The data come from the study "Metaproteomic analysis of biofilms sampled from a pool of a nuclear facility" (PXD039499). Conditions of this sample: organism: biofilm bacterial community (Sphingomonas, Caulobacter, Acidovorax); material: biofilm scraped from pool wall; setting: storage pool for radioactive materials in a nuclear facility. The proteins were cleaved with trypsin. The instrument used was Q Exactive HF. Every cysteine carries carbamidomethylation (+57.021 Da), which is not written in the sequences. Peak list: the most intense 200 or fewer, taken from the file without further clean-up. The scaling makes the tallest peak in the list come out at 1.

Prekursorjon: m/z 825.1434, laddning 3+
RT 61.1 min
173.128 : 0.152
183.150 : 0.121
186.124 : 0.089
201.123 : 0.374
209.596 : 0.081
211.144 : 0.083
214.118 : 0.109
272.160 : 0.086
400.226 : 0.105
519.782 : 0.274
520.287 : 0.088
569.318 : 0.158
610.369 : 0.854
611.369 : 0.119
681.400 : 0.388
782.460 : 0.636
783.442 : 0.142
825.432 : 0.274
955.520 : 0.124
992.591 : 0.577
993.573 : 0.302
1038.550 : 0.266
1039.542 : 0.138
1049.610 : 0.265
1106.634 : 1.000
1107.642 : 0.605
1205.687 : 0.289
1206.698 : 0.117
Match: TVAQSQNLLTVLVGGPITAPLPAGR
Assignment confidence: 90%
Close rivals: none in contention
PTMs: none | Calculated mass: 2472.4064 Da | Bonds covered: 10 of 24 | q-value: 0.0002 | Order not shown by the fragments: T1-V2, Q4-L9, T10-L12, P16-I17, P20-R25
Ions assigned: 173.128 a2, 183.150 internal PI-CO, 201.123 b2, 211.144 internal PI, 214.118 internal VGG, 272.160 b3, 610.369 y6, 611.369 y6 M+1, 681.400 y7, 782.460 y8, 955.520 b9, 992.591 y10, 1038.550 b10-H2O, 1049.610 y11, 1106.634 y12, 1107.642 y12 M+1, 1205.687 y13, 1206.698 y13 M+1